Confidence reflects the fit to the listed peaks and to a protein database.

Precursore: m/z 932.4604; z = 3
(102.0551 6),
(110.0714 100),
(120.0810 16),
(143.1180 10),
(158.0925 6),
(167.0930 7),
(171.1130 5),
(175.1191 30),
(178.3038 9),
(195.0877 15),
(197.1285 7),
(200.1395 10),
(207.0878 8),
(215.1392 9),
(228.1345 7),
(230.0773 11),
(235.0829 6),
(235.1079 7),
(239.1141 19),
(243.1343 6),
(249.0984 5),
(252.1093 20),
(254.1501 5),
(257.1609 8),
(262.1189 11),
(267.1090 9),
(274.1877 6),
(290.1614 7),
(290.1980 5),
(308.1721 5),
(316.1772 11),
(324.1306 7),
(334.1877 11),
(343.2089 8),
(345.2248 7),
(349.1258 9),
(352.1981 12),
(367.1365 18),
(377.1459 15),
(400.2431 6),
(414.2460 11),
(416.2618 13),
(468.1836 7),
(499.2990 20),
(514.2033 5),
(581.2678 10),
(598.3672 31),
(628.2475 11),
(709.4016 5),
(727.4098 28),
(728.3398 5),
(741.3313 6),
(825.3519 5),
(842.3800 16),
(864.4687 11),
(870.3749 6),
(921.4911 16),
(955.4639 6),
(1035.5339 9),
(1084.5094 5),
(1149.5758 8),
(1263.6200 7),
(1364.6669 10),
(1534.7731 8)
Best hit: LTHNDFNIEIGITNNNGHEVM[+15.9949]AAVR [0.90]
Mods: oxidation on M21; Elemental formula: C118H187N37O40S; Theoretical neutral mass: 2794.3457 Da; Precursor error: +4.9 ppm; Bonds covered: 11 of 24; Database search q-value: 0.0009; Protein: Tyrosinase copper-binding domain-containing protein (O3P69_015363, A0AAW0T582); Neutral mass: 2794.359 Da
Ion assignments: 102.06 -> E immonium | 110.07 -> H immonium | 120.08 -> F immonium | 158.09 -> y1-NH3 | 175.12 -> y1 | 197.13 -> b2-H2O | 215.14 -> b2 | 257.16 -> y2-NH3 | 274.19 -> y2 | 324.13 -> internal GHE | 334.19 -> b3-H2O | 345.22 -> y3 | 352.20 -> b3 | 367.14 -> internal HND | 377.15 -> internal NDF | 416.26 -> y4 | 468.18 -> internal THND | 499.30 -> y5-CH4SO | 514.20 -> internal HNDF | 581.27 -> b5 | 598.37 -> y6-CH4SO | 727.41 -> y7-CH4SO | 728.34 -> b6 | 825.35 -> b7-NH3 | 842.38 -> b7 | 864.47 -> y8-CH4SO | 921.49 -> y9-CH4SO | 955.46 -> b8 | 1035.53 -> y10-CH4SO | 1084.51 -> b9 | 1149.58 -> y11-CH4SO | 1263.62 -> y12-CH4SO | 1364.67 -> y13-CH4SO | 1534.77 -> y15-CH4SO

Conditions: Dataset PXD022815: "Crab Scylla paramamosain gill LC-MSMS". Origin (species): Scylla paramamosain. The proteins underwent trypsin digestion. Measured on Orbitrap Fusion Lumos (HCD).